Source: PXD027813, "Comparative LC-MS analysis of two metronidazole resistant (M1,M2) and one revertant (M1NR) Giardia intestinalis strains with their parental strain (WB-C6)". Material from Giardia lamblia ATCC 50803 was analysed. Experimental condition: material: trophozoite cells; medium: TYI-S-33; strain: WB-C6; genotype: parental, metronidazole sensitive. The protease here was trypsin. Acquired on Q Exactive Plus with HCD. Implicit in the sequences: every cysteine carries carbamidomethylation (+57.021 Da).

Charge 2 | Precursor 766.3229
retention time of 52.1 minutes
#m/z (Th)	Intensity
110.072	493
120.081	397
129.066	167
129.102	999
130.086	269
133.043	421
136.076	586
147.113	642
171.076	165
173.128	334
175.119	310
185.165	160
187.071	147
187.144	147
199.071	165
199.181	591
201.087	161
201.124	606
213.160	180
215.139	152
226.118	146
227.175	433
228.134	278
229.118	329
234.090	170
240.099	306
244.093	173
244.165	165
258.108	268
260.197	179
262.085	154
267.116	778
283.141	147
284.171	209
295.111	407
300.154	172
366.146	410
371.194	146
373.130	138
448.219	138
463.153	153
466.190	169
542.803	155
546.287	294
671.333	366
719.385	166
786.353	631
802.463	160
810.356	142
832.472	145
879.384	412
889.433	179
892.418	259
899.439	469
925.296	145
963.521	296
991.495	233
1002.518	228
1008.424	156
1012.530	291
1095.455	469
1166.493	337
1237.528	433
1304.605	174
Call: MYAASEGNLEMCR
Assignment confidence: 99%
Elemental formula: C61H98N18O22S3; Theoretical neutral mass: 1530.6265 Da; Intensity explained: 26%; Bonds covered: 7 of 12; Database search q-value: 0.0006; Source protein: Ankyrin repeat protein 1 (GL50803_0014859, A8B5K6); Taxon: Giardia intestinalis; Neutral mass: 1530.631 Da; Cleavage: one end was not made by the enzyme
Annotated peaks: 133.043 [Imm-C(cam)], 136.076 [Imm-Y], 175.119 [y1], 267.116 [a2], 295.111 [b2], 366.146 [b3], 466.190 [y3], 879.384 [y7], 1008.424 [y8], 1095.455 [y9], 1166.493 [y10], 1237.528 [y11]